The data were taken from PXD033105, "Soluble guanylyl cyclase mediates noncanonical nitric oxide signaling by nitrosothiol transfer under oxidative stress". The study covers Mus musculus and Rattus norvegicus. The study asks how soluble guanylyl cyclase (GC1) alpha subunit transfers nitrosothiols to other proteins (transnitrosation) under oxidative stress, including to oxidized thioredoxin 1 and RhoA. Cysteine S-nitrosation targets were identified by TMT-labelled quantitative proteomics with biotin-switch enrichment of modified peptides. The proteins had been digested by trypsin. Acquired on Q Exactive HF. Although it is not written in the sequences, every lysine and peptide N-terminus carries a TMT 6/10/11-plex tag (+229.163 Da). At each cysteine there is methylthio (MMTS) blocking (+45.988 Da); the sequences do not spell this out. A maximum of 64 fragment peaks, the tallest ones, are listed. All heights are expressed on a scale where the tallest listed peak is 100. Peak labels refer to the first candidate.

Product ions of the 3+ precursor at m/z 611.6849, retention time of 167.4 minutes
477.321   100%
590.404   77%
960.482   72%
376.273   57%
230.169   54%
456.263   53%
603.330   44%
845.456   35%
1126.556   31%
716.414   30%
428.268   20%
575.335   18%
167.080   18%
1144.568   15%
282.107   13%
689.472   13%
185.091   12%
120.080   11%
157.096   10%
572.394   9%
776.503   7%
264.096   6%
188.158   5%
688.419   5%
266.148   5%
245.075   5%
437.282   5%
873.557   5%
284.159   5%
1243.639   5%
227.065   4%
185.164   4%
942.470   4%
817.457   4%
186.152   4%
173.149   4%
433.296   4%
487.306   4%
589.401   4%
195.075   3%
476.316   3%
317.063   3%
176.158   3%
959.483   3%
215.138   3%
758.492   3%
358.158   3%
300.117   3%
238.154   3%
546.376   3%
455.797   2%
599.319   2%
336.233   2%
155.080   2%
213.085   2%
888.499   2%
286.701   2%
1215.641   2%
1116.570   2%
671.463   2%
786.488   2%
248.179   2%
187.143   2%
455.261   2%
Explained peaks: [(376.273, "y1"), (477.321, "y2"), (590.404, "y3"), (689.472, "y4"), (776.503, "y5"), (873.557, "y6"), (437.282, "y6++"), (456.263, "b2"), (603.330, "b3"), (716.414, "b4"), (845.456, "b5"), (960.482, "b6"), (1144.568, "b8"), (1243.639, "b9"), (572.394, "y3-H2O"), (286.701, "y3-H2O++"), (671.463, "y4-H2O"), (336.233, "y4-H2O++"), (758.492, "y5-H2O"), (942.470, "b6-H2O"), (1126.556, "b8-H2O"), (428.268, "a2"), (575.335, "a3"), (688.419, "a4"), (817.457, "a5"), (1116.570, "a8"), (1215.641, "a9"), (157.096, "internal PS-CO"), (167.080, "internal PS-H2O"), (185.091, "internal PS"), (187.143, "internal LT-CO"), (213.085, "internal DP"), (215.138, "internal LT"), (227.065, "internal ED-H2O"), (245.075, "internal ED"), (266.148, "internal PSV-H2O"), (282.107, "internal DPS-H2O"), (284.159, "internal PSV"), (300.117, "internal DPS"), (358.158, "internal LED"), (120.080, "imm. F"), (230.169, "intact tag")]
Match: PEFLEDPSVLTK
How sure: very high
Mods: only the fixed ones
Molecular formula: C79[13C]8H139N15[15N]2O25
Calculated monoisotopic mass: 1832.0337 Da
Mass error: -0.5 ppm
Matched intensity: 92%
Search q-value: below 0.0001
Residues whose order the peaks leave open: P1-E2